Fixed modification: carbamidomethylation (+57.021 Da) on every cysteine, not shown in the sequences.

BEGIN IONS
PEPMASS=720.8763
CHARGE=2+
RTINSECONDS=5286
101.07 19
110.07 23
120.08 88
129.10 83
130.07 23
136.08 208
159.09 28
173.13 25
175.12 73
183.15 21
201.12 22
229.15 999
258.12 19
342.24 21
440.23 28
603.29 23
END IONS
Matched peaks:
136.08  Imm-Y
159.09  Imm-W
173.13  LS-CO internal
201.12  LS internal
229.15  y2
258.12  b2
342.24  y3
440.23  b4-H2O
Leading candidate: WALSDYSLYLPL, 90%
Mods: none
Backbone bonds with an ion: 3 of 11
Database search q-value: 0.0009
Protein: TAF6-like RNA polymerase II p300/CBP-associated factor-associated factor 65 kDa subunit 6L (TAF6L, Q9Y6J9)
Precursor neutral mass: 1439.738 Da

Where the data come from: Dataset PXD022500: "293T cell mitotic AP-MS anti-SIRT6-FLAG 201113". This one is from Homo sapiens. Sample details: strain: HEK293T; material: cells; treatment: paclitaxel (mitotic arrest); time: mitosis; medium: DMEM with 10% fetal bovine serum; extract: anti-FLAG immunoprecipitation, in-gel digest. Digested with trypsin. Instrument and fragmentation method: Q Exactive HF, HCD.